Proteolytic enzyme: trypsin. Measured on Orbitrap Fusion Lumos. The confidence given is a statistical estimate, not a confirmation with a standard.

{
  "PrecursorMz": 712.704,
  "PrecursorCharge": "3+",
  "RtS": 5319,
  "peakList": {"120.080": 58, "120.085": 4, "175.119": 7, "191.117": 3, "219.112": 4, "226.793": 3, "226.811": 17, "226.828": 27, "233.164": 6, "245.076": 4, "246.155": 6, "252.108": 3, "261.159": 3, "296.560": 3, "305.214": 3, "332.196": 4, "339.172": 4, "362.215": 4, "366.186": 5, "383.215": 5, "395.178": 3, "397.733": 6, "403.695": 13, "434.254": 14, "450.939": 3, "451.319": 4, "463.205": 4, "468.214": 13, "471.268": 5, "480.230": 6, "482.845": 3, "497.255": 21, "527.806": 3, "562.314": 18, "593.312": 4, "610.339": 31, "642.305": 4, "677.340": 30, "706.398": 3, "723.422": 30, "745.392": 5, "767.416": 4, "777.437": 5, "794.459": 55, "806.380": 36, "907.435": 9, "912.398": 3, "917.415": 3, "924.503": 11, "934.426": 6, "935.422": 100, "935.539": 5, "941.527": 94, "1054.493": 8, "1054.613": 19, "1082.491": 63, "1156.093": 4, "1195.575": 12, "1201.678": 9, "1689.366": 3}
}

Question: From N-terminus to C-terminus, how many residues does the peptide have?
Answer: It has 15 residues.

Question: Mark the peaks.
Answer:
175.119 → y1 +R
246.155 → y2 +A
383.215 → y3 +H
497.255 → y4 +N
610.339 → y5 +L
723.422 → y6 +L
362.215 → y6²⁺
794.459 → y7 +A
397.733 → y7²⁺
941.527 → y8 +F
471.268 → y8²⁺
1054.613 → y9 +I
527.806 → y9²⁺
1201.678 → y10 +F
434.254 → b1 +(+304.21)-E
562.314 → b2 +Q
677.340 → b3 +D
806.380 → b4 +E
935.422 → b5 +E
1082.491 → b6 +F
1195.575 → b7 +I
366.186 → y3-NH3
480.230 → y4-NH3
593.312 → y5-NH3
706.398 → y6-NH3
777.437 → y7-NH3
924.503 → y8-NH3
917.415 → b5-H2O
1054.493 → a6
191.117 → int(FA-CO)
219.112 → int(FA)
233.164 → int(FI-CO)
245.076 → int(DE)
252.108 → int(NH)
261.159 → int(FI)
332.196 → int(IFA)
120.080 → imm. F
305.214 → tag ion

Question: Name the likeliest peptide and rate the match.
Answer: (+304.21)-EQDEEFIFALLNHAR
Assignment confidence: firm, 99%

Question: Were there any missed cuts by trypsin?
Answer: No.

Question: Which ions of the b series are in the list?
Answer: b1, b2, b3, b4, b5, b6 and b7.

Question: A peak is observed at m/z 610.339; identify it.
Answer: mz=610.339; ion=y5; description=the last 5 residues (LNHAR), charge 1+

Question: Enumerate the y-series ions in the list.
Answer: y1, y2, y3, y4, y5, y6, y7, y8, y9 and y10.